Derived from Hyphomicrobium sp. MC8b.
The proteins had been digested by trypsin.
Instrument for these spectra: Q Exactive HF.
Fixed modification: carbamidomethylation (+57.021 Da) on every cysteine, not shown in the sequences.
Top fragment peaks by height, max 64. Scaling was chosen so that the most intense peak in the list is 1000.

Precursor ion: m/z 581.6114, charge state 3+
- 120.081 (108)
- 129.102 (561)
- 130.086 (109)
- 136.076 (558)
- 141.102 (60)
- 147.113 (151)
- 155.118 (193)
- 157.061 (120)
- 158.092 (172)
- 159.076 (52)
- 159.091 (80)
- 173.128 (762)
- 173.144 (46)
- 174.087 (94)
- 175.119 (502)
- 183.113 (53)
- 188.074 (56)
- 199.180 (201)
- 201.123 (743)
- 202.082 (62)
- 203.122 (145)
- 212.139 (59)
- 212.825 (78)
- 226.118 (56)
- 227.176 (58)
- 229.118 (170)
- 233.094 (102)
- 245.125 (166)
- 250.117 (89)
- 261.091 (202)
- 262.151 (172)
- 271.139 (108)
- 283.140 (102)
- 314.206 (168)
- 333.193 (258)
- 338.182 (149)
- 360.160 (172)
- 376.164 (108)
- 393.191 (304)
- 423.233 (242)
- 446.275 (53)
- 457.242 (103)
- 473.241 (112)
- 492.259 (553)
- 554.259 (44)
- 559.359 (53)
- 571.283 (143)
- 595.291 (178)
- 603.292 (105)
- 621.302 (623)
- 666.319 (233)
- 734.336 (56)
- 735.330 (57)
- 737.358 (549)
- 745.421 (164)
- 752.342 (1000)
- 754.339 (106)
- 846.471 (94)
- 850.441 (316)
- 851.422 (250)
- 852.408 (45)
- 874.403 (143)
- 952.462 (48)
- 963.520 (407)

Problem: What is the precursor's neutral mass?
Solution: (m/z − 1.00728) × 3 = 1741.812 Da.

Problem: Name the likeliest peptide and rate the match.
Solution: GDKGVNYGTVMEVMSR (confidence 0.99)

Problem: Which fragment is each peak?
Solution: 136.08: immonium Y, 158.09: y1-17, 175.12: y1, 245.13: y2-17, 262.15: y2, 271.14: int. GVN, 283.14: b3-18, 360.16: int. VME, 376.16: y3-17, 393.19: y3, 457.24: b5, 492.26: y4, 554.26: b6-17, 571.28: b6, 603.29: y5-18, 621.30: y5, 752.34: y6, 874.40: b9-18, 952.46: y8